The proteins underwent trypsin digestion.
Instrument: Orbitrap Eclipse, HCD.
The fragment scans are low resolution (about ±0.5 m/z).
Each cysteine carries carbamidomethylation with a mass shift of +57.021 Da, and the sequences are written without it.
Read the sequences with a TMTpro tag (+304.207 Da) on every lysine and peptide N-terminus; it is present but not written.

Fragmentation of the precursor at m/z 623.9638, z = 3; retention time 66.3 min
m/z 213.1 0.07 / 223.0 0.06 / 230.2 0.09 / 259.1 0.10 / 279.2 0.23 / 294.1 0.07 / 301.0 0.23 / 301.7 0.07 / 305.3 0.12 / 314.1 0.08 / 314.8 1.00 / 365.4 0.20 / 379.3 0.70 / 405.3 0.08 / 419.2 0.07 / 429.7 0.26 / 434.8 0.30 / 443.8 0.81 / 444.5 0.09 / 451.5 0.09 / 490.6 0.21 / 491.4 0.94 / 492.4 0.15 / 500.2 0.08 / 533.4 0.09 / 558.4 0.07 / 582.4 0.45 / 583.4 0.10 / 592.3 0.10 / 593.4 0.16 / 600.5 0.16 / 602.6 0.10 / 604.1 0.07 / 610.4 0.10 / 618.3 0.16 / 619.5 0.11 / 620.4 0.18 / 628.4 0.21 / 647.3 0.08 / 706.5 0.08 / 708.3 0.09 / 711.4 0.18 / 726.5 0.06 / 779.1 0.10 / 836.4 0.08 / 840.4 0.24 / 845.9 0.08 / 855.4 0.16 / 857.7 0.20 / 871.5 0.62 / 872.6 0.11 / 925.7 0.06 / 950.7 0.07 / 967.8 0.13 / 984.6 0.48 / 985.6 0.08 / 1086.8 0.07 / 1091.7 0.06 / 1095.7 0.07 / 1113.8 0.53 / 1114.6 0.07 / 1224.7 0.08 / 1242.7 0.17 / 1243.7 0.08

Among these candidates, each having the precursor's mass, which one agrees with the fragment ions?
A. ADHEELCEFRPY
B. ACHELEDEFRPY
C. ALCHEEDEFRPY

(A)
The b and y ion matches total 14 for A, 4 for B and 4 for C.

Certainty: 99%
Labelled peaks:
- b3++, 314.8
- b2, 491.4
- b5++, 443.8
- b4++, 379.3
- y6, 871.5
- y7, 984.6
- y4, 582.4
- y2, 279.2
- b3, 628.4
- y5, 711.4
- y9, 1242.7
- p-H2O+++, 618.3
- a3, 600.5
- b2 13C, 492.4
- y6 13C, 872.6
- b3-H2O, 610.4
- y4 13C, 583.4
- b6++, 500.2
- y7 13C, 985.6
- y9 13C, 1243.7